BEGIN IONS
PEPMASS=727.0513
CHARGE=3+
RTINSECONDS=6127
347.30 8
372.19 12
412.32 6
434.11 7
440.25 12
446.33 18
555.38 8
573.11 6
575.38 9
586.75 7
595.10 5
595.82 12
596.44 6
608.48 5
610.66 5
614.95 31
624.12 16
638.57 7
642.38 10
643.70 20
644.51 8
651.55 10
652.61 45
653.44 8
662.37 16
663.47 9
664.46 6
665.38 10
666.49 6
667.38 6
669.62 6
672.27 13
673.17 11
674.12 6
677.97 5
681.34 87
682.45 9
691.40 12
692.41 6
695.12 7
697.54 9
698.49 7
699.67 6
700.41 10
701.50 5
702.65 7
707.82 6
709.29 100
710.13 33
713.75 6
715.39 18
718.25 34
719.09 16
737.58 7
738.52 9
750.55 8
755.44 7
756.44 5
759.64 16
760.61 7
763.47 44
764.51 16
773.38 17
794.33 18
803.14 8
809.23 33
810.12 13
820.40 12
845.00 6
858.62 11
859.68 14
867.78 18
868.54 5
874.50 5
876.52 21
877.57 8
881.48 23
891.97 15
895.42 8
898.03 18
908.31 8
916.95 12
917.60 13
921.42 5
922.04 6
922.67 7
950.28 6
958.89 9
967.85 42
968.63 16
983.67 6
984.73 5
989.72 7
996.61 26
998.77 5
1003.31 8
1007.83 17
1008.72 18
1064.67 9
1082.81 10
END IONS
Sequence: unknown

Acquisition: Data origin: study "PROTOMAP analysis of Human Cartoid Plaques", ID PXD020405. Sample species: Homo sapiens. Conditions of this sample: material: carotid atherosclerotic plaque tissue; clinical group: carotid atherosclerosis; method: SDS-PAGE in-gel tryptic digest, label-free LC-MS/MS; fraction: gel band 1. The enzyme used for digestion was trypsin. Precursor fragmentation: CID. MS2 resolution: low (0.5 m/z tolerance).